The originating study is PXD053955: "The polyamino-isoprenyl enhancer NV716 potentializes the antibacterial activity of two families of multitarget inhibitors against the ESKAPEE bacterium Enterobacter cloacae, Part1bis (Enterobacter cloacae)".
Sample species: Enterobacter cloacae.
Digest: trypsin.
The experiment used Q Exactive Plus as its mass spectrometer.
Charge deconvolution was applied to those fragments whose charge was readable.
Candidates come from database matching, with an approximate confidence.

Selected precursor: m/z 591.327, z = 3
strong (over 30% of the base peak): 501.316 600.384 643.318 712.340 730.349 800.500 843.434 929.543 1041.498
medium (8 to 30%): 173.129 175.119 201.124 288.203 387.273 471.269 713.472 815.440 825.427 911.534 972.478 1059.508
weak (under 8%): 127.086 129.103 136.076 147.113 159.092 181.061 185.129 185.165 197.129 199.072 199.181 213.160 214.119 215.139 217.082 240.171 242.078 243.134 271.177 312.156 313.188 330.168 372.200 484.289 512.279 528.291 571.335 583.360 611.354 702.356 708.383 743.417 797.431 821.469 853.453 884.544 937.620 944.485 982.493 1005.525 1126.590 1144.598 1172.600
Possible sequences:
1. RNTVGDSLESLVNVLR - 99%
Modifications: none | Theoretical neutral mass: 1770.9588 Da | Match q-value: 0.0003 | Species: Enterobacter cloacae | Neutral mass: 1770.959 Da
Fragment assignments: 600.384 = y5, 730.349 = b7, 800.500 = y7, 501.316 = y4, 929.543 = y8, 843.434 = b8, 643.318 = b6, 712.340 = b7-H2O, 1041.498 = b10-H2O, 713.472 = y6, 972.478 = b9, 1059.508 = b10, 173.129 = int. TV-CO, 175.119 = y1, 815.440 = a8, 911.534 = y8-H2O, 471.269 = b4, 201.124 = int. TV, 288.203 = y2, 825.427 = b8-H2O, 387.273 = y3, 1172.600 = b11, 214.119 = int. VN, 243.134 = int. LE, 944.485 = a9, 199.072 = int. ES-H2O, 484.289 = y4-NH3, 271.177 = y2-NH3, 312.156 = int. SLE-H2O, 528.291 = b5, 185.165 = int. LV-CO, 215.139 = int. LE-CO, 313.188 = int. VNV, 702.356 = a7, 583.360 = y5-NH3, 372.200 = b3, 330.168 = int. SLE, 217.082 = int. ES, 213.160 = int. LV, 1144.598 = a11